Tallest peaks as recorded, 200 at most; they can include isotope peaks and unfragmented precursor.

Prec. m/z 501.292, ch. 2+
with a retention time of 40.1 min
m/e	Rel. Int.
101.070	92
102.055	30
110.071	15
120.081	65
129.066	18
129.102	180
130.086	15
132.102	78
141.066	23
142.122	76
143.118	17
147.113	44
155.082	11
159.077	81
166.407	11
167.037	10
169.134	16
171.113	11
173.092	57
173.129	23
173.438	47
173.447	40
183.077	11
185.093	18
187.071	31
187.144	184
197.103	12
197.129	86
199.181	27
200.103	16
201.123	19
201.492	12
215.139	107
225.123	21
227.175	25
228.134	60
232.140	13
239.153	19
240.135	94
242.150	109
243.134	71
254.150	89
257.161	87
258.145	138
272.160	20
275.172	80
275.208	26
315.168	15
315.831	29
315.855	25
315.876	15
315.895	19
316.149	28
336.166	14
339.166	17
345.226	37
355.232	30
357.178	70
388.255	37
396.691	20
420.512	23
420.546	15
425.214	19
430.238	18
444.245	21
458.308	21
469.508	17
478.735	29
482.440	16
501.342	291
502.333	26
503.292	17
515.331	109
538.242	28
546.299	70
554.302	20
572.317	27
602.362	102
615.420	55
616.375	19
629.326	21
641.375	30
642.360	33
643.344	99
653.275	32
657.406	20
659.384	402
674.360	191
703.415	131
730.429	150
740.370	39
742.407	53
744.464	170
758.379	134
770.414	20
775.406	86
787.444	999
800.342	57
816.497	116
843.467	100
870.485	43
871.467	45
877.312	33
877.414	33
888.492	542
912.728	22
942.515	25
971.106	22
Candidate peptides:
  ITGAGSGLGRL [0.99]
PTMs: none; Molecular formula: C42H76N14O14; Monoisotopic mass: 1000.5665 Da; Share of listed intensity explained: 50%; Order not shown by the fragments: G9-R10
Fragment ions:
787.444,y9
888.492,y10
659.384,y7
187.144,a2
730.429,y8
258.145,int. SGL
515.331,y5
215.139,b2
602.362,y6
240.135,int. SGL-H2O
101.070,int. GA-CO
254.150,b3-H2O
197.129,b2-H2O
159.077,int. TG
132.102,y1
228.134,int. GLG
871.467,y10-NH3
870.485,b10
345.226,y3
642.360,y7-NH3
641.375,y7-H2O
141.066,int. TG-H2O
458.308,y4
272.160,b3
770.414,y9-NH3
129.066,int. GA
143.118,int. GL-CO
315.168,int. GSGL
171.113,int. GL

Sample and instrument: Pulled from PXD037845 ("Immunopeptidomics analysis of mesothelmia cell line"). organism=Homo sapiens. No protease digestion was performed before the peptides were measured. Acquired on Orbitrap Fusion.